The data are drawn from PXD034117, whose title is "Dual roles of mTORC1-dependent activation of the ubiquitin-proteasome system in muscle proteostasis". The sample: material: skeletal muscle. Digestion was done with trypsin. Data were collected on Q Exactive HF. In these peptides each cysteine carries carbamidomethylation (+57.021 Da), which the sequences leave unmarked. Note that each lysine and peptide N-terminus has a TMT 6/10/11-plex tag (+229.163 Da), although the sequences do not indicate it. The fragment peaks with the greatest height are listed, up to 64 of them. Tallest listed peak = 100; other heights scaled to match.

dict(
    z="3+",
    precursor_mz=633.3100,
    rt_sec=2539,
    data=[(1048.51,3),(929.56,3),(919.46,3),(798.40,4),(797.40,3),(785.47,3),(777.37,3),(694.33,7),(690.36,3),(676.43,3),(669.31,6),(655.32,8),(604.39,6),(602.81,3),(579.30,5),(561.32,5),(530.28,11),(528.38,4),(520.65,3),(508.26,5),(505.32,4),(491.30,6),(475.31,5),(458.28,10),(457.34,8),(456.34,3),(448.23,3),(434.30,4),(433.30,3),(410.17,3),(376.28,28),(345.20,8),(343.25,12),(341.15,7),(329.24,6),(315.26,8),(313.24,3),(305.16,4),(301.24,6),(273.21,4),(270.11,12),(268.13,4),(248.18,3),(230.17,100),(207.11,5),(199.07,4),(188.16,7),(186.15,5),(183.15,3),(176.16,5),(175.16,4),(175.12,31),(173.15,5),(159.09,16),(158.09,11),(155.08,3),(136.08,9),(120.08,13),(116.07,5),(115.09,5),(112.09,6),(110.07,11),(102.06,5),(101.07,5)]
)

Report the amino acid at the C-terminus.
R, arginine.

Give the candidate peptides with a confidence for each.
DYADRETQELWSR, 90%

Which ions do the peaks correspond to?
- y1, 175.12
- y3, 448.23
- y4, 561.32
- y5, 690.36
- y7, 919.46
- y8, 1048.51
- y9^2, 602.81
- y12^2, 777.37
- b1, 345.20
- b2, 508.26
- b3, 579.30
- b4, 694.33
- b9^2, 669.31
- y1-17, 158.09
- imm. Q, 101.07
- imm. E, 102.06
- imm. R-17, 112.09
- imm. Y, 136.08
- imm. W, 159.09
- tag ion, 230.17